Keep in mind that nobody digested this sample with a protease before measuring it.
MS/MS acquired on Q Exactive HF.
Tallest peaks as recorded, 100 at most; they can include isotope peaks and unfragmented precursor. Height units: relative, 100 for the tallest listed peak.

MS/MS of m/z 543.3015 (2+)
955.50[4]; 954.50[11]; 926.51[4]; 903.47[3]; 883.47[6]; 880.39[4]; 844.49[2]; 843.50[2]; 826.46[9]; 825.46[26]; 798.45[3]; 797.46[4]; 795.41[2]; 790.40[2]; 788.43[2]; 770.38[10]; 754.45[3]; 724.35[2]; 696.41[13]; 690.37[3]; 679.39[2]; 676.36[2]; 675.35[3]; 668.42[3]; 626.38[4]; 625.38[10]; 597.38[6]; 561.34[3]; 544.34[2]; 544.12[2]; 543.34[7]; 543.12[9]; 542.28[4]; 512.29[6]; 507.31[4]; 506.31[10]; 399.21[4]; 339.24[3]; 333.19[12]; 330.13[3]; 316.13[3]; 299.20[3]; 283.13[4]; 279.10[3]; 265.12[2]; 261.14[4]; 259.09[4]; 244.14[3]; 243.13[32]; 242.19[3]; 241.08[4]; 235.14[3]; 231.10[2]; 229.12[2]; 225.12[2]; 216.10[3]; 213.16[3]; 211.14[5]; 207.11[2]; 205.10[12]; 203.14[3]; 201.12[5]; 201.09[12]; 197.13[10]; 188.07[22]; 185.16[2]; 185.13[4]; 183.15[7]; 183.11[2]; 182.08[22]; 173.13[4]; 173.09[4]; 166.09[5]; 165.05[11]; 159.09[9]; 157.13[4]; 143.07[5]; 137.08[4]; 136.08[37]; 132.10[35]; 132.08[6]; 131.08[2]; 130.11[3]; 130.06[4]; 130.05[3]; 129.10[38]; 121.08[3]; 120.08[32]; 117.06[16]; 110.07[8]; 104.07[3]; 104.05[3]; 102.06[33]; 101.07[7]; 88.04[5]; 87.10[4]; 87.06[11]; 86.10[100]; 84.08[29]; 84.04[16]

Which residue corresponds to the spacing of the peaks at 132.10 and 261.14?
gap=129.04; residue=glutamate (E); residue mass=129.04

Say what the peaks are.
immonium E-H2O at 84.04 | immonium L/I at 86.10 | a1 at 87.06 | immonium L/I M+1 at 87.10 | immonium Q at 101.07 | immonium E at 102.06 | y1 at 132.10 | y2-H2O at 243.13 | y2-H2O M+1 at 244.14 | y2 at 261.14 | int. AEE at 330.13 | b3 at 399.21 | b4 at 512.29 | a5 at 597.38 | b5 at 625.38 | b5 M+1 at 626.38 | a6 at 668.42 | b6-NH3 at 679.39 | b6 at 696.41 | a7 at 797.46 | b7 at 825.46 | b7 M+1 at 826.46 | y7 at 843.50 | y7 M+1 at 844.49 | a8 at 926.51 | b8 at 954.50 | b8 M+1 at 955.50

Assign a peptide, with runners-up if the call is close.
NQRLLAEEL
Estimated confidence: 0.99
Runners-up: nothing close

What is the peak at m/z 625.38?
Peak at m/z 625.38, assigned b5: the first 5 residues (NQRLL), charge 1+.

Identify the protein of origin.
Pyrin (MEFV, O15553), residues 78 to 86.

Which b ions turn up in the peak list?
b3, b4, b5, b6, b7 and b8.